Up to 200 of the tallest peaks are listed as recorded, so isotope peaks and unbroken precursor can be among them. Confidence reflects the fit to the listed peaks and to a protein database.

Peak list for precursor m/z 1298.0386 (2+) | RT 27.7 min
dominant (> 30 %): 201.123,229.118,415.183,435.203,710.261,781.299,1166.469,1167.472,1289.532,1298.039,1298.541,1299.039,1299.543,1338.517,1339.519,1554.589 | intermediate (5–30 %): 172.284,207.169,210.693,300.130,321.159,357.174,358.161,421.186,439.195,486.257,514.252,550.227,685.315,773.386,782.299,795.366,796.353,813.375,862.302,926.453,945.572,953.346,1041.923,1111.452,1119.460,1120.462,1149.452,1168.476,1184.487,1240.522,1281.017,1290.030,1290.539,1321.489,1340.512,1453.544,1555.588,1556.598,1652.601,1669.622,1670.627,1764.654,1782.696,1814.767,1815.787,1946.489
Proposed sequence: DIEGVGNQLDTDGDGRGDAC[Carbamidomethyl]DNC[Propionamide]K [75%]
Fragment matches:
321.159: y_2
435.203: y_3
550.227: y_4
710.261: y_5
781.299: y_6
953.346: y_8
1166.469: y_10
1338.517: y_12
1453.544: y_13
1554.589: y_14
1669.622: y_15
1782.696: y_16
1119.460: y_21++
1240.522: y_23++
229.118: b_2
358.161: b_3
415.183: b_4
514.252: b_5
685.315: b_7
813.375: b_8
926.453: b_9
1814.767: b_18
1149.452: y_10-NH3
1321.489: y_12-NH3
1652.601: y_15-NH3
795.366: b_8-H2O
796.353: b_8-NH3
201.123: a_2
486.257: a_5
1289.532: precursor-NH3++
1298.039: precursor++
300.130: int GNQ
782.299: y_6 M+1
1167.472: y_10 M+1
1168.476: y_10 M+2
1290.030: precursor-NH3++ M+1
1290.539: precursor-NH3++ M+2
1298.541: precursor++ M+1
1299.039: precursor++ M+2
1299.543: precursor++ M+3
1339.519: y_12 M+1
1340.512: y_12 M+2
1555.588: y_14 M+1
1556.598: y_14 M+2
1670.627: y_15 M+1

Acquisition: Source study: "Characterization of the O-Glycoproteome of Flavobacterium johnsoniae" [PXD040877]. Derived from Flavobacterium johnsoniae UW101. Conditions of this sample: strain: UW101; extract: SDS-PAGE gel bands, trypsin digest. Protease used: trypsin. For these measurements the instrument was Orbitrap Fusion Lumos.